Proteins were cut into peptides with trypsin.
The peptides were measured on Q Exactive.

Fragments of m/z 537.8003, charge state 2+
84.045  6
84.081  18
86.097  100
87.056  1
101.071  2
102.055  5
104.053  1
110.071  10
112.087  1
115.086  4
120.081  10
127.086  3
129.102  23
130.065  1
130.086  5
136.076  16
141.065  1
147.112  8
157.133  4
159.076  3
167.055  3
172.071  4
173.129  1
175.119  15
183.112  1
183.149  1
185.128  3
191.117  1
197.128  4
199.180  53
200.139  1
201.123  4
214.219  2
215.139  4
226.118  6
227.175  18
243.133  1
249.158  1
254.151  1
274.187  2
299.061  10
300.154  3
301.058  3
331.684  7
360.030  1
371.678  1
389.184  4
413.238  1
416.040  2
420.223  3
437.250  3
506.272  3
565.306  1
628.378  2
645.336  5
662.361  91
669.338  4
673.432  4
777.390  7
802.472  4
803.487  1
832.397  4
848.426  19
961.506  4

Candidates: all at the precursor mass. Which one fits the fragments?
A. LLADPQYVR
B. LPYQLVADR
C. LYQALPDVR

Choose A, LLADPQYVR. Tally of matched b and y ions: 11 for A, 2 for B and 3 for C.

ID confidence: confident, 99%
Peak assignments: 84.045 = immonium Q-NH3; 86.097 = immonium L/I; 101.071 = immonium Q; 112.087 = immonium R-NH3; 136.076 = immonium Y; 157.133 = int(LA-CO); 175.119 = y(1); 185.128 = int(LA); 199.180 = a(2); 226.118 = int(PQ); 227.175 = b(2); 274.187 = y(2); 300.154 = int(LAD); 331.684 = y(5)++; 389.184 = int(PQY); 413.238 = b(4); 420.223 = y(3)-NH3; 437.250 = y(3); 565.306 = y(4); 645.336 = y(5)-NH3; 662.361 = y(5); 777.390 = y(6); 848.426 = y(7); 961.506 = y(8)